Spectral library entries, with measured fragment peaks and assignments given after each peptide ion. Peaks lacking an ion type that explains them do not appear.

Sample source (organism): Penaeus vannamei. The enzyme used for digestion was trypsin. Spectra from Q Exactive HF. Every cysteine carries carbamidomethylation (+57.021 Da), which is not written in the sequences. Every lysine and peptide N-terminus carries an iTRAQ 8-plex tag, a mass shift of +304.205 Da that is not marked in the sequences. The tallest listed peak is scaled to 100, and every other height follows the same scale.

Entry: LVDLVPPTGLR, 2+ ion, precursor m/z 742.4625
175.119 | 83 "y1"
418.294 | 100 "b1"
517.363 | 27 "b2"
623.351 | 35 "y6-NH3"
632.390 | 54 "b3"
640.378 | 79 "y6"
745.473 | 30 "b4"
844.541 | 32 "b5"
852.532 | 55 "y8"
967.559 | 47 "y9"
1066.626 | 68 "y10"
Estimated confidence: almost certain